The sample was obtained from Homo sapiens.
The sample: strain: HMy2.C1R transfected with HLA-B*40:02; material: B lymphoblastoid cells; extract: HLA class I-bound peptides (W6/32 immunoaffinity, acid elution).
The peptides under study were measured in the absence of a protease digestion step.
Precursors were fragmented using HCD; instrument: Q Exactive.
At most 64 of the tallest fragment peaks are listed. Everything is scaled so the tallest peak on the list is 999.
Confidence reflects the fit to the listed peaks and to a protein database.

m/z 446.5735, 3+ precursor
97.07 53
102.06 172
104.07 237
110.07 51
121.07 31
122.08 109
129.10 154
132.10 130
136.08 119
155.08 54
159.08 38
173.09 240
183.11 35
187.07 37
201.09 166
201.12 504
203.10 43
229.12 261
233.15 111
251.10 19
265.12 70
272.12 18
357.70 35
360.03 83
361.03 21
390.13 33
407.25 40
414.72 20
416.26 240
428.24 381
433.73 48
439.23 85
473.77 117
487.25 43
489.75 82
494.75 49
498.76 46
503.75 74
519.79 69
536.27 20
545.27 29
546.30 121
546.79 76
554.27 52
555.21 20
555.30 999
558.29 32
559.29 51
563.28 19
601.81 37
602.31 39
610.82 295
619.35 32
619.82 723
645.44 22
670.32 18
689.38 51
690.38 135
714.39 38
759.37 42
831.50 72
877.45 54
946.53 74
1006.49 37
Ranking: {"VEYDGERKKTL": "high"}
PTMs: none | Chemical formula: C58H96N16O20 | Protein match: Serine/threonine-protein kinase PLK1 (PLK1, P53350) | Species: Homo sapiens | Measured neutral mass: 1336.699 Da | Residues the ladder does not order: G5-E6, R7-K9
Assignments: imm. E = 102.06 | y1 = 132.10 | imm. Y = 136.08 | GE-28 internal = 159.08 | GE internal = 187.07 | a2 = 201.12 | b2 = 229.12 | y2 = 233.15 | y7-18(2+) = 407.25 | y7(2+) = 416.26 | y8(2+) = 473.77 | y9-18(2+) = 546.30 | y9-17(2+) = 546.79 | y9(2+) = 555.30 | y10-18(2+) = 610.82 | y10(2+) = 619.82 | y5 = 645.44 | y7 = 831.50 | y8 = 946.53